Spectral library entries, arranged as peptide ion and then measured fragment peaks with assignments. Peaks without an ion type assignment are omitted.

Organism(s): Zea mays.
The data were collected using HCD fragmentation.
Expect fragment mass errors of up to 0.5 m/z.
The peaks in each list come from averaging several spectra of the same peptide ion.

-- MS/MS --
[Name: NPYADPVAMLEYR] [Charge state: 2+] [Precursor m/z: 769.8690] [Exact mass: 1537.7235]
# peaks
1) 136.00(205) "Y immonium"
2) 175.17(42) "y_1"
3) 195.16(53) "b_2-NH3"
4) 212.14(65) "b_2"
5) 338.29(118) "y_2"
6) 357.19(112) "b_3-H2O"
7) 358.20(176) "b_3-NH3"
8) 359.23(35) "b_3-NH3 M+1"
9) 375.23(154) "b_3"
10) 376.21(24) "b_3 M+1"
11) 429.25(50) "b_4-NH3"
12) 430.30(10) "b_4-NH3 M+1"
13) 446.26(42) "b_4"
14) 467.30(28) "y_3"
15) 489.95(49) "y_8++"
16) 544.29(39) "b_5-NH3"
17) 561.34(49) "b_5"
18) 580.37(45) "y_4"
19) 581.36(12) "y_4 M+1"
20) 711.49(73) "y_5"
21) 712.67(39) "y_5 M+1"
22) 782.52(159) "y_6"
23) 783.45(48) "y_6 M+1"
24) 881.55(66) "y_7"
25) 882.66(21) "y_7 M+1"
26) 961.56(27) "y_8-NH3"
27) 962.62(11) "y_8-NH3 M+1"
28) 978.59(999) "y_8"
29) 979.57(319) "y_8 M+1"
30) 1093.64(241) "y_9"
31) 1094.64(104) "y_9 M+1"
32) 1164.66(277) "y_10"
33) 1165.65(105) "y_10 M+1"
34) 1327.70(90) "y_11"
35) 1328.73(48) "y_11 M+1"
Estimated probability: 0.99

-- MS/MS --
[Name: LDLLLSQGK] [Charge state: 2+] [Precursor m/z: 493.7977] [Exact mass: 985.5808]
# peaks
1) 147.17(140) "y_1"
2) 201.16(397) "a_2"
3) 204.16(270) "y_2"
4) 229.18(516) "b_2"
5) 314.23(202) "a_3 or y_3-H2O"
6) 324.20(32) "b_3-H2O"
7) 332.24(156) "y_3"
8) 342.24(380) "b_3"
9) 401.27(41) "y_4-H2O"
10) 402.31(48) "y_4-NH3"
11) 419.30(609) "y_4"
12) 420.20(81) "y_4 M+1"
13) 427.33(100) "a_4"
14) 455.34(63) "b_4"
15) 514.38(89) "y_5-H2O"
16) 532.39(999) "y_5"
17) 533.40(162) "y_5 M+1"
18) 645.48(534) "y_6"
19) 646.45(142) "y_6 M+1"
20) 758.62(428) "y_7"
21) 759.60(133) "y_7 M+1"
22) 873.59(357) "y_8"
23) 874.57(92) "y_8 M+1"
Estimated probability: 0.99